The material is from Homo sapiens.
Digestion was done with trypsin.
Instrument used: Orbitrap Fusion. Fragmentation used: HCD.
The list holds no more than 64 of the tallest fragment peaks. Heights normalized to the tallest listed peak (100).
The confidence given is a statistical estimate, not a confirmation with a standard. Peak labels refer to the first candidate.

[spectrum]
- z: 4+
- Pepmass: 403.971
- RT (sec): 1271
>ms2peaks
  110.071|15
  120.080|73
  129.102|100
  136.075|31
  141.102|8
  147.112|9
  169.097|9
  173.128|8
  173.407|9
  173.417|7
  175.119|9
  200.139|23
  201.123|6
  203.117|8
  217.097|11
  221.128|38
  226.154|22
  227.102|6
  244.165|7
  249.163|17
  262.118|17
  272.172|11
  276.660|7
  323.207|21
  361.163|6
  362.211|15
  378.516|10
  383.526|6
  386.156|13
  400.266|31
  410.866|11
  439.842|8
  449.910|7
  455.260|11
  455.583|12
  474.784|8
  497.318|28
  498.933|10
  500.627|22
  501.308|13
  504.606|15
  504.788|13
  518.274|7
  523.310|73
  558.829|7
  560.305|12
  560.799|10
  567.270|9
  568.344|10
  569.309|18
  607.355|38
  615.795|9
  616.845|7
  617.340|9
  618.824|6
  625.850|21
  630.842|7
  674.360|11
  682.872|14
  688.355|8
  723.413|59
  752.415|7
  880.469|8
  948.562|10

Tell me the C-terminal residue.
K, lysine.

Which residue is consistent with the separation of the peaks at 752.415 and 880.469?
The gap equals 128.054 and corresponds to glutamine (Q), which has a residue mass of 128.059.

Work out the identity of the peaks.
y1 +K 147.112 | y3 +PR 400.266 | y4 +T 501.308 | y6 +NH 752.415 | y7 +Q 880.469 | y8++ +K 504.788 | y9++ +E 569.309 | y10++ +L 625.850 | y11++ +N 682.872 | y11+++ 455.583 | y12+++ +F 504.606 | y1-H2O 129.102 | y9-H2O++ 560.305 | y9-NH3++ 560.799 | y10-H2O++ 616.845 | y10-NH3++ 617.340 | y11-NH3++ 674.360 | a2 221.128 | immonium H 110.071 | immonium F 120.080

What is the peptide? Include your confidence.
TFNLEKQNHTPRK
How sure: very strong, 99%
Other contenders: none

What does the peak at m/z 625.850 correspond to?
m/z 625.850 is due to y10++, that is, the last 10 residues (LEKQNHTPRK), charge 2+.